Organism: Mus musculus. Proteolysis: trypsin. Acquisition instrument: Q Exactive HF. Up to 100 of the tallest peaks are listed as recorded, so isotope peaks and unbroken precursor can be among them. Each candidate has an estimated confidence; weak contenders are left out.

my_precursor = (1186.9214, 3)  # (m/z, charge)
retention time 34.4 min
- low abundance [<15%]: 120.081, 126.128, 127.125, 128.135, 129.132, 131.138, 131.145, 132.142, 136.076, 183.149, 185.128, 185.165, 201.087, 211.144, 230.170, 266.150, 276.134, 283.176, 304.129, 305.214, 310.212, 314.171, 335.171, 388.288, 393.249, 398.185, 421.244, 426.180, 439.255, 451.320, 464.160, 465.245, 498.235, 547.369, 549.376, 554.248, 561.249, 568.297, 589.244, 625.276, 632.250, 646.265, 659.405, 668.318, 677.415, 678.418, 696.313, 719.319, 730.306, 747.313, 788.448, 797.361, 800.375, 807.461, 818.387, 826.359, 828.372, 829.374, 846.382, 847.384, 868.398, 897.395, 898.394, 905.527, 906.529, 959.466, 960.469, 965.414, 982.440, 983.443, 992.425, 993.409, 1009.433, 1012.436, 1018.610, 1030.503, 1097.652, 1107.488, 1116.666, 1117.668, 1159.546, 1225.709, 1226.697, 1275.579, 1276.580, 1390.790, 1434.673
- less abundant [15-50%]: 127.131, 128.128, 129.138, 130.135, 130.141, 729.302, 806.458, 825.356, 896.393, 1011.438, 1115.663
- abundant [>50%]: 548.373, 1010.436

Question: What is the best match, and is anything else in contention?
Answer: (tmtpro)-C(cam)C(cam)AEANPPAC(cam)YGTVLAEFQPLVEEPK(tmtpro) (confidence 0.99)

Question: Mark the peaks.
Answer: 451.320 [y1] | 548.373 [y2] | 677.415 [y3] | 806.458 [y4] | 905.527 [y5] | 1018.610 [y6] | 1115.663 [y7] | 1390.790 [y9] | 465.245 [b1] | 625.276 [b2] | 696.313 [b3] | 825.356 [b4] | 896.393 [b5] | 1010.436 [b6] | 1107.488 [b7] | 1275.579 [b9] | 659.405 [y3-H2O] | 788.448 [y4-H2O] | 1097.652 [y7-H2O] | 1225.709 [y8-H2O] | 1226.697 [y8-NH3] | 992.425 [b6-H2O] | 993.409 [b6-NH3] | 668.318 [a3] | 797.361 [a4] | 868.398 [a5] | 982.440 [a6] | 183.149 [int PL-CO] | 185.128 [int LA] | 201.087 [int AE] | 211.144 [int PL] | 266.150 [int PPA] | 276.134 [int FQ] | 310.212 [int PLV] | 314.171 [int LAE] | 426.180 [int PPAC(cam)] | 439.255 [int PLVE] | 568.297 [int PLVEE] | 589.244 [int PPAC(cam)Y] | 646.265 [int PPAC(cam)YG] | 120.081 [immonium F] | 136.076 [immonium Y] | 305.214 [intact tag] | 126.128 [reporter ion] | 127.125 [reporter ion] | 127.131 [reporter ion] | 128.128 [reporter ion] | 128.135 [reporter ion] | 129.132 [reporter ion] | 129.138 [reporter ion] | 130.135 [reporter ion] | 130.141 [reporter ion] | 131.138 [reporter ion] | 131.145 [reporter ion] | 132.142 [reporter ion] | 549.376 [y2 M+1] | 678.418 [y3 M+1] | 807.461 [y4 M+1] | 826.359 [b4 M+1] | 897.395 [b5 M+1] | 898.394 [b5 M+2] | 906.529 [y5 M+1] | 983.443 [a6 M+1] | 1011.438 [b6 M+1] | 1012.436 [b6 M+2] | 1116.666 [y7 M+1] | 1117.668 [y7 M+2] | 1276.580 [b9 M+1]